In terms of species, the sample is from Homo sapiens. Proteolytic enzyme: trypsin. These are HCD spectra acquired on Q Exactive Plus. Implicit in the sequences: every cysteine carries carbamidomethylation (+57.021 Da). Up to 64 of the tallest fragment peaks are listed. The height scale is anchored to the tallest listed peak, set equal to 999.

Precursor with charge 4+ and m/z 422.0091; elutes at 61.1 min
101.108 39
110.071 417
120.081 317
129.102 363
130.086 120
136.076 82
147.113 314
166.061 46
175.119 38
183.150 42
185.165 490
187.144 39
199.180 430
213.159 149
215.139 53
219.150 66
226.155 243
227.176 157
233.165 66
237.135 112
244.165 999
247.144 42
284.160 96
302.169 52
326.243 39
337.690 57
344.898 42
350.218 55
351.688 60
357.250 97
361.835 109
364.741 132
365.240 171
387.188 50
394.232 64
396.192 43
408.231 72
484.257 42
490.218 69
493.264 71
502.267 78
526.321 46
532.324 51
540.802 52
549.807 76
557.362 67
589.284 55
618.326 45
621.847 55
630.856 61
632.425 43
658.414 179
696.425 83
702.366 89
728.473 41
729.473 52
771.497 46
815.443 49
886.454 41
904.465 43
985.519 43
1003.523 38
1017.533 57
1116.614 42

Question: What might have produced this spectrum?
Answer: VLIVHTNHLTSLLPK
P(correct): 0.99
Alternatives: none found

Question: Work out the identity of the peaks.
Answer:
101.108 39 immonium K
110.071 417 immonium H
120.081 317 unassigned
129.102 363 y1-H2O
130.086 120 y1-NH3
136.076 82 unassigned
147.113 314 y1
166.061 46 unassigned
175.119 38 unassigned
183.150 42 unassigned
185.165 490 a2
187.144 39 LT-CO internal
199.180 430 LI-CO internal
213.159 149 b2
215.139 53 LT internal
219.150 66 unassigned
226.155 243 y2-H2O
227.176 157 LI internal
233.165 66 unassigned
237.135 112 VH internal
244.165 999 y2
247.144 42 unassigned
284.160 96 LTS-H2O internal
302.169 52 LTS internal
326.243 39 b3
337.690 57 unassigned
344.898 42 unassigned
350.218 55 IVH internal
351.688 60 unassigned
357.250 97 y3
361.835 109 unassigned
364.741 132 unassigned
365.240 171 unassigned
387.188 50 unassigned
394.232 64 unassigned
396.192 43 unassigned
408.231 72 unassigned
484.257 42 unassigned
490.218 69 HTNH internal
493.264 71 unassigned
502.267 78 unassigned
526.321 46 unassigned
532.324 51 unassigned
540.802 52 unassigned
549.807 76 unassigned
557.362 67 y5
589.284 55 unassigned
618.326 45 unassigned
621.847 55 y11-H2O++
630.856 61 y11++
632.425 43 unassigned
658.414 179 y6
696.425 83 unassigned
702.366 89 unassigned
728.473 41 unassigned
729.473 52 unassigned
771.497 46 y7
815.443 49 unassigned
886.454 41 unassigned
904.465 43 unassigned
985.519 43 unassigned
1003.523 38 unassigned
1017.533 57 unassigned
1116.614 42 unassigned

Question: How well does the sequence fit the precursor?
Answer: m/z calculated: 422.0082. Resulting error: +2.2 ppm.

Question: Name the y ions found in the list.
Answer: y1, y2, y3, y5, y6, y7 and y11.